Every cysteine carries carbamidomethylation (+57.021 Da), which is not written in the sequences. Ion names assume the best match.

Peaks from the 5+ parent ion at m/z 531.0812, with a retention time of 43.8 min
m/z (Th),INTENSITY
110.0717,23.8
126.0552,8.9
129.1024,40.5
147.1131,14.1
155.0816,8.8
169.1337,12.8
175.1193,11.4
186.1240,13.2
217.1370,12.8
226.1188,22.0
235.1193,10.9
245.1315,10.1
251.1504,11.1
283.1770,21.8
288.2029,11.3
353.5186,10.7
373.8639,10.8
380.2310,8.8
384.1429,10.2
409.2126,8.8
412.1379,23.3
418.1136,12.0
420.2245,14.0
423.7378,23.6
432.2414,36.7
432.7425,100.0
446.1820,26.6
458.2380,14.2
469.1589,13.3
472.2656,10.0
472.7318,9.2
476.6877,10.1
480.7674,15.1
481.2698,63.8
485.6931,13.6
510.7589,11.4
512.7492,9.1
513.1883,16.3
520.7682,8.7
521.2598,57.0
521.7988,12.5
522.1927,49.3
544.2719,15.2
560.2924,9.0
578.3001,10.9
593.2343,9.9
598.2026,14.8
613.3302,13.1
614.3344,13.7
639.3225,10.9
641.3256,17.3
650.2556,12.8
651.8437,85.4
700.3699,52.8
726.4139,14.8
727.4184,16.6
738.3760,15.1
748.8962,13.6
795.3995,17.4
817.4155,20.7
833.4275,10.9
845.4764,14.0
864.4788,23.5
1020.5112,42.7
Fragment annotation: 651.8437: y13++, 521.2598: b11-NH3++, 700.3699: y14++, 1020.5112: y10, 129.1024: y1-H2O, 283.1770: PGK internal, 817.4155: y17-NH3++, 795.3995: y8, 641.3256: y6, 544.2719: y5, 738.3760: y7, 147.1131: y1, 420.2245: b4, 748.8962: y15++, 510.7589: y10++, 578.3001: b12++, 380.2310: PPGK internal, 520.7682: b11-H2O++
Potential peptides: {"PPPQGGNKPQGPPPPGKPQGPPPQGDK": "90%"}
Mods: none
Molecular formula: C118H183N35O35
Matched intensity: 36%
Bond coverage: 10 of 26
Residues the ladder does not order: P1-Q4, G5-P12, P15-K17, P18-Q19, P23-D26

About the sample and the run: Taxon: Homo sapiens. Recorded for this sample: material: stimulated saliva; extract: LysC and trypsin digest; method: nano-LC C18 reversed phase, Q Exactive HF, top12 DDA HCD. Fragmented by HCD.